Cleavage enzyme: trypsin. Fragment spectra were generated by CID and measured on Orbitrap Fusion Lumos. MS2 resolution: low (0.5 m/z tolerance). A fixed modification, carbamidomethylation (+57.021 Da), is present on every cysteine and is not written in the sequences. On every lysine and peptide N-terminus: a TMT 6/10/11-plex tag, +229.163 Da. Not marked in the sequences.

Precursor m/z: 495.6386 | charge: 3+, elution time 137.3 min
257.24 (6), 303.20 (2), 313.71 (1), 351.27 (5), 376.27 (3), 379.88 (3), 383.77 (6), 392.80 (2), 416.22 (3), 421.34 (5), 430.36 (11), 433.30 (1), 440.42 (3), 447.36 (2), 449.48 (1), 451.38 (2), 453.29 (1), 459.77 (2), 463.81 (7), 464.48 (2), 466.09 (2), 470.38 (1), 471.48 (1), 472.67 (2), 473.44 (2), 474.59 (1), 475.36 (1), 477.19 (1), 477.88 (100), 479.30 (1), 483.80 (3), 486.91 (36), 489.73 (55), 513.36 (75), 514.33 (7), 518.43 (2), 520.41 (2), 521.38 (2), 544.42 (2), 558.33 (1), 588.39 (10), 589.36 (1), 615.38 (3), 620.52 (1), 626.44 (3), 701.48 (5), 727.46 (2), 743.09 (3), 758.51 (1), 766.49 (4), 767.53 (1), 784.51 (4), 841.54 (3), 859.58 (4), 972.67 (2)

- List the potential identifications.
  SASLLGTLPIGAR
Confidence in the match: 99%

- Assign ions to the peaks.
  {"b(8)-H2O++": 477.88, "y(5)": 513.36, "precursor-H2O+++": 489.73, "b(8)++": 486.91, "b(7)++": 430.36, "b(4)": 588.39, "y(5) M+1": 514.33, "y(5)++": 257.24, "y(8)-H2O++": 383.77, "b(7)-H2O++": 421.34, "b(5)": 701.48, "y(8)-H2O": 766.49, "y(8)": 784.51, "b(7)": 859.58, "b(7)-H2O": 841.54, "b(6)++": 379.88, "y(6)": 626.44, "y(4)": 416.22, "y(8)++": 392.80, "a(3)": 447.36, "b(8)": 972.67, "y(7)": 727.46, "b(6)": 758.51, "b(4) M+1": 589.36, "y(8)-H2O M+1": 767.53}

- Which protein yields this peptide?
  Zinc finger CCCH domain-containing protein 7A (ZC3H7A, Q8IWR0), residues 322 to 334.

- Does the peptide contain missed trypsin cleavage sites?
  There are none.

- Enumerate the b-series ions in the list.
  b4, b5, b6, b7 and b8.

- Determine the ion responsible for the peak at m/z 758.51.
  Ion b(6) is the peak at m/z 758.51: the first 6 residues (SASLLG), charge 1+.